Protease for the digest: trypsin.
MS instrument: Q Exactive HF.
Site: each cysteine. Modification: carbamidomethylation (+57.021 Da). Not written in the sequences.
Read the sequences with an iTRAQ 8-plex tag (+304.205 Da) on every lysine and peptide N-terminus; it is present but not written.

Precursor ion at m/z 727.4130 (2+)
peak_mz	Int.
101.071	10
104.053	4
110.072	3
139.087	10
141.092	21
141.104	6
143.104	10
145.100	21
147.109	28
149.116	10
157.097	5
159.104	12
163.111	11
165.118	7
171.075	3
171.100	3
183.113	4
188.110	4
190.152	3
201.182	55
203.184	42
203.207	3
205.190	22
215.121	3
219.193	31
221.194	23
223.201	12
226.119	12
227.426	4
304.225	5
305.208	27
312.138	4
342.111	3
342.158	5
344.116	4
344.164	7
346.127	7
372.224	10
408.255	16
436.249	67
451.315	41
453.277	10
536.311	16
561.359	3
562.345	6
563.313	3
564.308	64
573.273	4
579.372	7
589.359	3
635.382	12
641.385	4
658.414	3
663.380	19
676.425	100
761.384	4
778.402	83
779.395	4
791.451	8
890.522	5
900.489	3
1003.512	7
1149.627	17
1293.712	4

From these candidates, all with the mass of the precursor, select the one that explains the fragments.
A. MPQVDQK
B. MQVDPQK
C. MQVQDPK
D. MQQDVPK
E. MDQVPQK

B.

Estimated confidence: 0.99
Peak annotations: 101.071 [immonium Q], 104.053 [immonium M], 226.119 [internal-PQ], 305.208 [tag ion], 408.255 [a1], 436.249 [b1], 451.315 [y1], 536.311 [a2], 561.359 [y2-H2O], 562.345 [y2-NH3], 564.308 [b2], 579.372 [y2], 635.382 [a3], 658.414 [y3-H2O], 663.380 [b3], 676.425 [y3], 778.402 [b4], 791.451 [y4], 890.522 [y5], 1003.512 [b6]